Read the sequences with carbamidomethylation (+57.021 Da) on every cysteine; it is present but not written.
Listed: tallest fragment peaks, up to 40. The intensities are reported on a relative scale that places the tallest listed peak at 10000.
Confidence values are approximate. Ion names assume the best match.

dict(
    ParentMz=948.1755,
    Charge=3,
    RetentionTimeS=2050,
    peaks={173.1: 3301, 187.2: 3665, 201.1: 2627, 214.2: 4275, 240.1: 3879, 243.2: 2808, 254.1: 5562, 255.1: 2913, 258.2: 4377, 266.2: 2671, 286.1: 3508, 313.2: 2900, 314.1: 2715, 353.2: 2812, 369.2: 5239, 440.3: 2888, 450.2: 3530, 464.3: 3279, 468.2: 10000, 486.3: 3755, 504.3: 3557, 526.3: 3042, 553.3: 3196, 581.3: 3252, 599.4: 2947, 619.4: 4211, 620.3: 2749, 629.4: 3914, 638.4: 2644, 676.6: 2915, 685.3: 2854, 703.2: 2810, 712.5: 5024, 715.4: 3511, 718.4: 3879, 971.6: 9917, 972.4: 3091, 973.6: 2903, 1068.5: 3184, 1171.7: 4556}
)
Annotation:
187.2: y3²⁺
201.1: b4²⁺
214.2: a2
243.2: y2-NH3
313.2: b3
440.3: b5-NH3
486.3: y4-H2O or y9²⁺
504.3: y4
619.4: y5
629.4: b12²⁺
715.4: b7
718.4: y6
971.6: y9
1068.5: b10-NH3
1171.7: y11
Top hit: KIASGEEKELGDISTLAEPGVVDMLIK - fairly high
Error: +0.1 ppm
Intensity explained: 40%
Order not shown by the fragments: K1-A3, G5-E7, K8-D12, I13-L16, A17-E18, P19-V21, L25-K27

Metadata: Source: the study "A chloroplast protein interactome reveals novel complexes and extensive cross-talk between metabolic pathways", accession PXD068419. Sampled organism(s): Chlamydomonas reinhardtii. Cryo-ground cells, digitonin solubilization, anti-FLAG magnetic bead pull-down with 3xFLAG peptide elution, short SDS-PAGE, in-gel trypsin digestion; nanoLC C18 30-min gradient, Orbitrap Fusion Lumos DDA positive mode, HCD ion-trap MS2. Experimental condition: material: cells; genotype: expressing Venus-3xFLAG-tagged chloroplast protein; treatment: anti-FLAG affinity purification; medium: TP medium, air bubbling, 150 umol photons m-2 s-1 light; extract: FLAG pull-down eluate, in-gel tryptic digest. Enzyme: trypsin. Instrument of acquisition: Orbitrap Fusion Lumos. Fragment m/z values are accurate only to about 0.5.